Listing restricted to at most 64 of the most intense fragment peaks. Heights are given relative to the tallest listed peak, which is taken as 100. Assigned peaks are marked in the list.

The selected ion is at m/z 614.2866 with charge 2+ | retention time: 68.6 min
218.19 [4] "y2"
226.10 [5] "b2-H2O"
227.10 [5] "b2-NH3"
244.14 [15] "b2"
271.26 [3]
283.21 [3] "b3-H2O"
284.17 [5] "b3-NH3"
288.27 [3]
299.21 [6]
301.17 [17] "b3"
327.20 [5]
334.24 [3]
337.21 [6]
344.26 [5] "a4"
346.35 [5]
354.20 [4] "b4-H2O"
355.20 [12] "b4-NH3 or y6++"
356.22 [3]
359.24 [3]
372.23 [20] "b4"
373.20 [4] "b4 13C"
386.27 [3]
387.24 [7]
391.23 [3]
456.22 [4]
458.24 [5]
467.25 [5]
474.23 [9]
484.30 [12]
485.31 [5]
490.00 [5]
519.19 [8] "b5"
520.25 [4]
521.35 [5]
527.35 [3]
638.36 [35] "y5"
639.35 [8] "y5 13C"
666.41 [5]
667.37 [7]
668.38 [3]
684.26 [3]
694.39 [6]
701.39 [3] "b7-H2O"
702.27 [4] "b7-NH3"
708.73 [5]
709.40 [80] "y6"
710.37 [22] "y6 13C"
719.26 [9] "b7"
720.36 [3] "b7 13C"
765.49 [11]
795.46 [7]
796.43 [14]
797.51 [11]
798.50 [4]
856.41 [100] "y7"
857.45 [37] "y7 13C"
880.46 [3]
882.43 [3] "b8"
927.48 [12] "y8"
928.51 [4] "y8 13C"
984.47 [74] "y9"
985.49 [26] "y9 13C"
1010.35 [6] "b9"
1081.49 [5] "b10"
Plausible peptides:
  DQGAFAEYQAK [0.99]
Theoretical neutral mass: 1226.5568 Da | Intensity explained: 74% | Protein match: Succinate dehydrogenase subunit B (sdhB, Q6MRP9) | Protein positions: 20-30 | Protein's organism: Bdellovibrio bacteriovorus | Precursor neutral mass: 1226.559 Da | Order taken from the database: D1-Q2

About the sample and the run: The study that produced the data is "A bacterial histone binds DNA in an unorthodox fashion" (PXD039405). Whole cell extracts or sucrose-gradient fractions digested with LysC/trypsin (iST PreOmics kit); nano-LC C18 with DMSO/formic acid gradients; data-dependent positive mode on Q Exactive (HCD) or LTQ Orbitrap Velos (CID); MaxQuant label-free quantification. The sample: organism: Bdellovibrio bacteriovorus; material: cells; extract: sucrose gradient top fraction (soluble cytosolic proteins); method: LTQ Orbitrap Velos, CID, 120 min stepped gradient. Proteins were subjected to digestion with trypsin. Tandem mass spectra were obtained by CID. The fragment scans are low resolution (about ±0.5 m/z).